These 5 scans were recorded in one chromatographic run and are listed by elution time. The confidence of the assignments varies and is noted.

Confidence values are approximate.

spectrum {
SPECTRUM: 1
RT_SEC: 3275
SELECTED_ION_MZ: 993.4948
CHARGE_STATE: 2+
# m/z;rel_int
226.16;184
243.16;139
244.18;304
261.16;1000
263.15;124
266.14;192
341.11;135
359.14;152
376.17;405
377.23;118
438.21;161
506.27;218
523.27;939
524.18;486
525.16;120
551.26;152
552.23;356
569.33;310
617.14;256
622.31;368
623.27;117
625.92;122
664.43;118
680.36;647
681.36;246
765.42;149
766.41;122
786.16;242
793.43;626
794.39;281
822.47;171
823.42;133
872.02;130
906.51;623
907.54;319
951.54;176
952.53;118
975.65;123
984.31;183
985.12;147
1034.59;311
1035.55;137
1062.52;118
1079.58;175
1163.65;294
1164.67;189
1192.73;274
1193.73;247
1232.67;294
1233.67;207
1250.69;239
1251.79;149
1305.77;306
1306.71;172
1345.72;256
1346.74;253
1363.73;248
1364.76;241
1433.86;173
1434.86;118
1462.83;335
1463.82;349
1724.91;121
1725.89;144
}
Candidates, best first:
1. LEGDHQLLQESLVFDNK at M+1 - 60%
2. LEGDHQ[Deamidated]LLQESLVFDNK - 25%
Source protein: Alpha-actinin-3 (ACTN3, Q08043)
Fragment annotation for the first candidate: b2-NH3 = 226.16 | b2 = 243.16 | y2-NH3 = 244.18 | y2 = 261.16 | y3-NH3 = 359.14 | y3 = 376.17 | y3 isotope = 377.23 | y4-NH3 = 506.27 | y4 = 523.27 | b5 = 552.23 | y5 = 622.31 | y5 isotope = 623.27 | b11++ = 625.92 | b6 = 680.36 | b6 isotope = 681.36 | a7 = 765.42 | y13++ = 786.16 | b7 = 793.43 | b7 isotope = 794.39 | y7 = 822.47 | y15++ = 872.02 | b8 = 906.51 | b8 isotope = 907.54 | y8 = 951.54 | y8 isotope = 952.53 | prec-H2O++ = 984.31 | b9 = 1034.59 | b9 isotope = 1035.55 | y9-NH3 = 1062.52 | y9 = 1079.58 | b10 = 1163.65 | b10 isotope = 1164.67 | y10 = 1192.73 | y10 isotope = 1193.73 | b11-H2O = 1232.67 | b11-H2O isotope = 1233.67 | b11 = 1250.69 | b11 isotope = 1251.79 | y11 = 1305.77 | y11 isotope = 1306.71 | b12-H2O = 1345.72 | b12 = 1363.73 | b12 isotope = 1364.76 | y12 = 1433.86 | y12 isotope = 1434.86 | b13 = 1462.83 | b13 isotope = 1463.82 | b15 = 1724.91 | y15-NH3 = 1725.89

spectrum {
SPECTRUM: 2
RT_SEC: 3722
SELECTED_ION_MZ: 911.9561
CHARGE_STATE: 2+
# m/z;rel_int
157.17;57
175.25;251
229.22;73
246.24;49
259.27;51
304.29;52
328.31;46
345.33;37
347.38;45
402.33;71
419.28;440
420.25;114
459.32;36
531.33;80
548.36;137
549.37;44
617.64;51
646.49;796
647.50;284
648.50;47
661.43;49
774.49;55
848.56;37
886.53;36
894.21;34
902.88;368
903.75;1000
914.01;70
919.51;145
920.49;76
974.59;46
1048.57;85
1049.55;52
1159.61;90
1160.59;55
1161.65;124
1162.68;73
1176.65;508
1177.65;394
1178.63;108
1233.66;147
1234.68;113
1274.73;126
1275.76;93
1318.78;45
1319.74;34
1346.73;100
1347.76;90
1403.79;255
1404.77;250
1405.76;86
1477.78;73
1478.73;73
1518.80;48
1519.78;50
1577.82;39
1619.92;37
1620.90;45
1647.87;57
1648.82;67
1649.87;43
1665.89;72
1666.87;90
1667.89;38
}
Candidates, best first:
1. RFDEILEASDGIMVAR at M+1 - 90%
PTMs: none | Source protein: Pyruvate kinase PKM (PKM, P14618)
Fragment annotation: y1-H2O = 157.17 | y1 = 175.25 | y2-NH3 = 229.22 | y2 = 246.24 | b2 = 304.29 | y3-NH3 = 328.31 | y3 = 345.33 | b3-NH3 = 402.33 | b3 = 419.28 | b3 isotope = 420.25 | y4-NH3 = 459.32 | b4-NH3 = 531.33 | b4 = 548.36 | b4 isotope = 549.37 | y6 = 646.49 | y6 isotope = 647.50 | b5 = 661.43 | b6 = 774.49 | y8 = 848.56 | b7-NH3 = 886.53 | prec-H2O++ = 902.88 | y9 = 919.51 | y9 isotope = 920.49 | b8 = 974.59 | y10 = 1048.57 | y10 isotope = 1049.55 | b10-NH3 = 1159.61 | b10-NH3 isotope = 1160.59 | y11 = 1161.65 | y11 isotope = 1162.68 | b10 = 1176.65 | b10 isotope = 1177.65 | b11 = 1233.66 | b11 isotope = 1234.68 | y12 = 1274.73 | y12 isotope = 1275.76 | a12 = 1318.78 | b12 = 1346.73 | b12 isotope = 1347.76 | y13 = 1403.79 | y13 isotope = 1404.77 | b13 = 1477.78 | b13 isotope = 1478.73 | y14 = 1518.80 | y14 isotope = 1519.78 | a15 = 1619.92 | y15-NH3 = 1648.82 | y15-NH3 isotope = 1649.87 | y15 = 1665.89 | y15 isotope = 1666.87

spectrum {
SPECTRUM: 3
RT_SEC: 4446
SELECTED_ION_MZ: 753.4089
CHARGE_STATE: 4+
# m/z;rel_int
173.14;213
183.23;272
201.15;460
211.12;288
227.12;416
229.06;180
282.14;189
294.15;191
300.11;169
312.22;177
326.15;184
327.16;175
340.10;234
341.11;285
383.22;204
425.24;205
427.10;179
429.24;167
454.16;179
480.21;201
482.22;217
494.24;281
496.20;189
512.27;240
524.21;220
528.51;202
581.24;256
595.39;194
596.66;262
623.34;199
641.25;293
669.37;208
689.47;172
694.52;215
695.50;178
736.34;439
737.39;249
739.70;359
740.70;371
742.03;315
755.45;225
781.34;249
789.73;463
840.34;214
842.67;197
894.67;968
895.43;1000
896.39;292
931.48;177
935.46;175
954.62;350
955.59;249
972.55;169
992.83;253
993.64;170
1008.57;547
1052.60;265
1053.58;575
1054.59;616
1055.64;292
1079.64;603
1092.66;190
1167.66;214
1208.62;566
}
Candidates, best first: no confident match

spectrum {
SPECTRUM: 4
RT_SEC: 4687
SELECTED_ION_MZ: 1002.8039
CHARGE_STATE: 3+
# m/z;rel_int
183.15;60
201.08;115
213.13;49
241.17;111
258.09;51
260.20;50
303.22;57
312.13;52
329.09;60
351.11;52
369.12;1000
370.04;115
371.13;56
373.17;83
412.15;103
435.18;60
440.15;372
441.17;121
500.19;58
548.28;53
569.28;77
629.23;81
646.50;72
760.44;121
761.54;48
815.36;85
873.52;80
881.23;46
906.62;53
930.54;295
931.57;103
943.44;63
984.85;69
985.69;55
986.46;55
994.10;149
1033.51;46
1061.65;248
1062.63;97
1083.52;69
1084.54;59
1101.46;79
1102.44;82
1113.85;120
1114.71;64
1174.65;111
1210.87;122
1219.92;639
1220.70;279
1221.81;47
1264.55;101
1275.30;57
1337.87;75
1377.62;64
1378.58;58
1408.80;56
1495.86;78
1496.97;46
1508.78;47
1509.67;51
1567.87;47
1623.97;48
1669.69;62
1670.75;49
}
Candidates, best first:
1. EEQAEPD[Dehydrated]GTEEADKSAYLMGLNSADLLK - 45%
2. EEQAE[Dehydrated]PDGTEEADKSAYLMGLNSADLLK - 20%
3. EE[Dehydrated]QAEPDGTEEADKSAYLMGLNSADLLK - 5%
4. E[Dehydrated]EQAEPDGTEEADKSAYLMGLNSADLLK - 5%
Fragment annotation for the first candidate: b2-H2O = 241.17 | y2 = 260.20 | b3-H2O = 369.12 | b3-H2O isotope = 370.04 | y3 = 373.17 | b4-H2O = 440.15 | b5-H2O = 569.28 | y6 = 646.50 | y7 = 760.44 | y7 isotope = 761.54 | y8 = 873.52 | y9 = 930.54 | y9 isotope = 931.57 | y10 = 1061.65 | y10 isotope = 1062.63 | y21++ = 1113.85 | y11 = 1174.65 | y23++ = 1210.87 | y24++ = 1275.30 | y12 = 1337.87 | y13 = 1408.80 | y14 = 1495.86 | y14 isotope = 1496.97 | y15 = 1623.97 | b16 = 1669.69 | b16 isotope = 1670.75

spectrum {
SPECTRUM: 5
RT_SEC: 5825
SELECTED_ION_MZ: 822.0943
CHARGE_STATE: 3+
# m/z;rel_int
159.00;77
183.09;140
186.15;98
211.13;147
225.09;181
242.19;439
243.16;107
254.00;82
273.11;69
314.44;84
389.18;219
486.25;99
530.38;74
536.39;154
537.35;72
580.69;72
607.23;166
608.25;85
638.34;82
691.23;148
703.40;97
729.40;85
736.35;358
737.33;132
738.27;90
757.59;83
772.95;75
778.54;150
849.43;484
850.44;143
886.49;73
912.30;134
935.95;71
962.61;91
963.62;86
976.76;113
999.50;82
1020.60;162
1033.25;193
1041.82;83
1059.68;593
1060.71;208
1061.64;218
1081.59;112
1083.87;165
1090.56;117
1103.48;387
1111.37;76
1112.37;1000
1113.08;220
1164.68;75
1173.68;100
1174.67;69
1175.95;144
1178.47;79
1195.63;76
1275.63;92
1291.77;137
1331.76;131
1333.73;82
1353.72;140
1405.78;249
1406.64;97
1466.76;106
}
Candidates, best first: no peptide assigned

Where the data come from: This sample is of Homo sapiens origin. Recorded for this sample: material: skeletal muscle biopsy; clinical group: healthy (no neuromuscular disorder); extract: whole tissue protein lysate, tryptic digest. The proteins underwent trypsin digestion. Instrument: Orbitrap Fusion Lumos (fragmentation by HCD). Low-resolution MS/MS; allow 0.5 m/z on fragment masses.